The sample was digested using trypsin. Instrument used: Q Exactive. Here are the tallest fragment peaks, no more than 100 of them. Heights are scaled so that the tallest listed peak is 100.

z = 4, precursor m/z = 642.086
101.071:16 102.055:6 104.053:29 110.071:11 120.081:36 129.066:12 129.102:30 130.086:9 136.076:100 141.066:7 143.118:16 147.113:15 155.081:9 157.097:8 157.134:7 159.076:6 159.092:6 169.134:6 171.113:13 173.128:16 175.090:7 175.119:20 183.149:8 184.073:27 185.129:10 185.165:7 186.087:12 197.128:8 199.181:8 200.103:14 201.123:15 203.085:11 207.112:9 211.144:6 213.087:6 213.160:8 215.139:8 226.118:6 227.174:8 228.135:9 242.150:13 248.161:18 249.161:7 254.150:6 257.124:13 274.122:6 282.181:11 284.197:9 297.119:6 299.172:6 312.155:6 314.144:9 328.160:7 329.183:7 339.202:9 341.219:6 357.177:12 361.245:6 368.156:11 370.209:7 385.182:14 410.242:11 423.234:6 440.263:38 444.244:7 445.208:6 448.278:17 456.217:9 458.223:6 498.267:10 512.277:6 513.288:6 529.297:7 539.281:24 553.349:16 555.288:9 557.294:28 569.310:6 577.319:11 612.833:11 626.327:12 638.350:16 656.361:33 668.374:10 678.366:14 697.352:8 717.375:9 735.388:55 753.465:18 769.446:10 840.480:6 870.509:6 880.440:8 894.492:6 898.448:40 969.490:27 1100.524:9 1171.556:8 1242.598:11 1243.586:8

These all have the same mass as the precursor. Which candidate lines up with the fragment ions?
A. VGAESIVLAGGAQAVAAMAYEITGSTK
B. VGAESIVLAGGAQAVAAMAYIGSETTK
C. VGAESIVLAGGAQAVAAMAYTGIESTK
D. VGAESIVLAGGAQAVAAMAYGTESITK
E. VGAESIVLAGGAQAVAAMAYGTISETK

Selected: D, VGAESIVLAGGAQAVAAMAYGTESITK. Ion matches (b and y): 15 for A, 15 for B, 16 for C, 19 for D and 17 for E.

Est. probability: 99%
Peak annotations: 147.113 y1+; 248.161 y2+; 361.245 y3+; 448.278 y4+; 577.319 y5+; 678.366 y6+; 735.388 y7+; 898.448 y8+; 969.490 y9+; 1100.524 y10+; 1171.556 y11+; 1242.598 y12+; 157.097 b2+; 228.135 b3+; 357.177 b4+; 557.294 b6+; 656.361 b7+; 769.446 b8+; 840.480 b9+; 130.086 y1-NH3+; 717.375 y7-H2O+; 880.440 y8-H2O+; 539.281 b6-H2O+; 638.350 b7-H2O+; 129.102 a2+; 329.183 a4+; 529.297 a6+; 129.066 internal-GA; 141.066 internal-GT-H2O; 143.118 internal-AV-CO; 157.134 internal-LA-CO; 159.076 internal-GT; 171.113 internal-AV; 173.128 internal-SI-CO; 175.090 internal-AM-CO; 185.129 internal-LA; 185.165 internal-IV-CO; 186.087 internal-AGG; 197.128 internal-IT-H2O; 200.103 internal-AQ; 201.123 internal-SI; 203.085 internal-AM; 213.160 internal-IV; 215.139 internal-IT; 242.150 internal-LAG; 257.124 internal-GAQ; 274.122 internal-AAM; 284.197 internal-VLA; 299.172 internal-QAV; 314.144 internal-GGAQ; 328.160 internal-GAQA; 341.219 internal-VLAG; 370.209 internal-AQAV; 101.071 imm(Q); 102.055 imm(E); 104.053 imm(M); 136.076 imm(Y)